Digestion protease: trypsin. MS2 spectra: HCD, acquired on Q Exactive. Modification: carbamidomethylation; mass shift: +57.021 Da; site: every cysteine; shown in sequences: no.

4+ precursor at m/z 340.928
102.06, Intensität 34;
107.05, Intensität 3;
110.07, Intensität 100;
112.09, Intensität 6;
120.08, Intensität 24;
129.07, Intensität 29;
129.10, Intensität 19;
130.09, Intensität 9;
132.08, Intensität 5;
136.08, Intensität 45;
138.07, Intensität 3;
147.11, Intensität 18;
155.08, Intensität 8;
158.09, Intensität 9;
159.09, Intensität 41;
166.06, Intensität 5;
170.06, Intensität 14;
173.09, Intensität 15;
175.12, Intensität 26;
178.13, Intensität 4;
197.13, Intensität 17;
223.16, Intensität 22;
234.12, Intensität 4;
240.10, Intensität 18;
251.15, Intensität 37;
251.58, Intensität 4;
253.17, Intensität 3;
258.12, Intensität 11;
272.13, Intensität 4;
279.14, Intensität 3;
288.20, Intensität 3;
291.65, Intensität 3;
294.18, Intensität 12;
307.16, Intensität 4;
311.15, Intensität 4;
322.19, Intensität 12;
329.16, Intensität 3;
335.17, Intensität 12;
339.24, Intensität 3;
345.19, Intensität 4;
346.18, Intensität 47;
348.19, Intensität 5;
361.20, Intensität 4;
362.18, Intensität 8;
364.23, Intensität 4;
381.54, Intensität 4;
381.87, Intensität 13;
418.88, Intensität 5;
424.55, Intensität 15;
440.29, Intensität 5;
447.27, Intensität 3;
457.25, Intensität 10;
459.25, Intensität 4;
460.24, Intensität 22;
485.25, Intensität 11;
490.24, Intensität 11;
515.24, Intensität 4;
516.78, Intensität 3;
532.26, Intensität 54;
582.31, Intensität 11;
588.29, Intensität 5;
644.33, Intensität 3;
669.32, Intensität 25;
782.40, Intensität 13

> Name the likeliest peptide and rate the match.
AEQLHLHWGNR (99%)

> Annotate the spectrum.
* 102.06 = immonium E
* 110.07 = immonium H
* 112.09 = immonium R-NH3
* 158.09 = y1-NH3
* 159.09 = immonium W
* 173.09 = a2
* 175.12 = y1
* 223.16 = int LH-CO
* 251.15 = int LH
* 258.12 = y4-NH3^2+
* 272.13 = y2-NH3
* 307.16 = y7^3+
* 329.16 = y3-NH3
* 335.17 = y5^2+
* 346.18 = y3
* 364.23 = int LHL
* 460.24 = y7^2+
* 515.24 = y4-NH3
* 516.78 = y8^2+
* 532.26 = y4
* 669.32 = y5
* 782.40 = y6

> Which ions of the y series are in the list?
y1, y3, y4, y5, y6, y7 and y8.

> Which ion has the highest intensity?
The peak at m/z 110.07 belongs to immonium H, i.e. the immonium ion of histidine.

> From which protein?
Carbonic anhydrase 12 (Ca12, Q8CI85), residues 116 to 126; it is shared, with other genes numbering 1.